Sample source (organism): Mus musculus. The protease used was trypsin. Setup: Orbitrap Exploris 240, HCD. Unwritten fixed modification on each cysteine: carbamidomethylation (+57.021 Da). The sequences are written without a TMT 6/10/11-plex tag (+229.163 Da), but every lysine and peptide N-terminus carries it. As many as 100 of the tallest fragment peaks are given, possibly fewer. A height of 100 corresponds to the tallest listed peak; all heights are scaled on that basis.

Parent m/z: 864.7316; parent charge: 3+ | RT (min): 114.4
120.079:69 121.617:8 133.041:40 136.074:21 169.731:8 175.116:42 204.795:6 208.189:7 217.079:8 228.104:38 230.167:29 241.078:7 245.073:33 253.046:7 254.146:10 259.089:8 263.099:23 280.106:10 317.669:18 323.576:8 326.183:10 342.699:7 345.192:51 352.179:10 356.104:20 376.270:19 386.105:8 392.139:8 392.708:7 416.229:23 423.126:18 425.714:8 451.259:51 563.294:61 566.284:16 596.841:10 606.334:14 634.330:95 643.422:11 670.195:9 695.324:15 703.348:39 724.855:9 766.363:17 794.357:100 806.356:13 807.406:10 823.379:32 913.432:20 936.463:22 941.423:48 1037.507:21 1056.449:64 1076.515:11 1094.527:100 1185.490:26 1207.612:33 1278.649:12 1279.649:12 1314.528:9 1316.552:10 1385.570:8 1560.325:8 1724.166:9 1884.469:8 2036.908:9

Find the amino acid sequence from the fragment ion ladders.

The precursor's neutral mass is 2591.173 Da, given m/z 864.7316 and charge 3+.

y-ion ladder, read starting at the C-terminus, from H2O plus a proton (19.018):
y1 175.116: +156.098 = R
y3 451.259: +276.143 = perhaps L/I + Y (order unknown)
y4 566.284: +115.025 = D
y5 695.324: +129.040 = E
y6 823.379: +128.055 = Q
y7 936.463: +113.084 = L/I
y8 1037.507: +101.044 = T
y9 1094.527: +57.020 = G
y10 1207.612: +113.085 = L/I
y11 1278.649: +71.037 = A
Intact peptide (MH+) less the final y ion: 1313.53 = a stretch that the mass alone does not identify

b series, N-terminal end first, starting from the mass of a proton (1.007):
b1 345.192: +344.185 = tentatively D, after taking off the terminal +229.16
b2 416.229: +71.037 = A
b3 563.294: +147.065 = F
b4 634.330: +71.036 = A
b5 794.357: +160.027 = C(+57.02)
b6 941.423: +147.066 = F
b7 1056.449: +115.026 = D
b8 1185.490: +129.041 = E
b9 1314.528: +129.038 = E
b10 1385.570: +71.042 = A

That gives <344.185>AFACFDEEALGTLQED<276.143>R; these steps do not settle the rest. Mass does not tell L from I, so L stands for either.

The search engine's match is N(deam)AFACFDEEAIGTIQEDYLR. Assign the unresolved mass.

- (tmt)-N(deam): calculated 344.190, observed 344.185
- YL: calculated 276.147, observed 276.143
Calculated mass 2591.205 Da; observed 2591.173 Da.

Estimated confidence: firm
Marked peaks: {"175.116": "y1", "451.259": "y3", "566.284": "y4", "695.324": "y5", "823.379": "y6", "936.463": "y7", "1037.507": "y8", "1094.527": "y9", "1207.612": "y10", "1278.649": "y11", "345.192": "b1", "416.229": "b2", "563.294": "b3", "634.330": "b4", "794.357": "b5", "941.423": "b6", "1056.449": "b7", "1185.490": "b8", "1314.528": "b9", "1385.570": "b10", "806.356": "y6-NH3", "1076.515": "y9-H2O", "606.334": "a4", "766.363": "a5", "913.432": "a6", "217.079": "int(DE-CO)", "241.078": "int(EE-H2O)", "245.073": "int(DE)", "259.089": "int(EE)", "263.099": "int(FD)", "392.139": "int(FDE)", "423.126": "int(CFD)", "120.079": "imm(F)", "133.041": "imm(C(cam))", "136.074": "imm(Y)", "230.167": "intact tag", "1279.649": "y11+i"}